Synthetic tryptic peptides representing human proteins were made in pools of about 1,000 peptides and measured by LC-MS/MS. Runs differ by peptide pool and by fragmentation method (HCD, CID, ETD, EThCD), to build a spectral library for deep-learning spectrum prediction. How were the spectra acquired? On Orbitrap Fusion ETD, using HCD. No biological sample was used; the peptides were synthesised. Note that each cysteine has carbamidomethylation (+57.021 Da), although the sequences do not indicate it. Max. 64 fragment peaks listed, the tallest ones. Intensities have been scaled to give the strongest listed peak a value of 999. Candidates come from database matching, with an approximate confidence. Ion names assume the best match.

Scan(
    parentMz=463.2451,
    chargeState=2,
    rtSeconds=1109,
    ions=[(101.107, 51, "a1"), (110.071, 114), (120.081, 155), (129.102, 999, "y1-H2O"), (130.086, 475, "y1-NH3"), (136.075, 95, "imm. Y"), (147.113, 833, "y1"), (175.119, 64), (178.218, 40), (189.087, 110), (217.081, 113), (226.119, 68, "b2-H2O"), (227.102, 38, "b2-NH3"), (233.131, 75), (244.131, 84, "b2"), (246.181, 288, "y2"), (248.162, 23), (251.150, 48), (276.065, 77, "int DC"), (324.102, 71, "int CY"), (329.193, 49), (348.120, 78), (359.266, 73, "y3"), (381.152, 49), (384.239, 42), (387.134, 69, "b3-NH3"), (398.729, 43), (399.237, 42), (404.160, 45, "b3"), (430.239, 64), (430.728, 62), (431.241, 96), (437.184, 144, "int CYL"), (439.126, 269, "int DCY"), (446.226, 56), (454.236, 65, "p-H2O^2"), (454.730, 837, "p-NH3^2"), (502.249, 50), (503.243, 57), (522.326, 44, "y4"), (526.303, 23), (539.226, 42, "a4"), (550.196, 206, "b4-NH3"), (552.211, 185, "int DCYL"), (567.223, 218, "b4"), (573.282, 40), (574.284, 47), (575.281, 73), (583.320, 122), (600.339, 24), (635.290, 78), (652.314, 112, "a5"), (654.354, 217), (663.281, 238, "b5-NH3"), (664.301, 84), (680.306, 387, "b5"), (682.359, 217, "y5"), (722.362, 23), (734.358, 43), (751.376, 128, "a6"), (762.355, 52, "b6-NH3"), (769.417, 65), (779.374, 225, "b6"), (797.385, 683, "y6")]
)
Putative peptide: KDCYLVK, 0.99
Monoisotopic mass: 924.4739 Da
Precursor error: +1.9 ppm
Matched intensity: 76%
Backbone bonds with an ion: 6 of 6
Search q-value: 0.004
Peptide ends: one end was not made by the enzyme
Residues the ladder does not order: none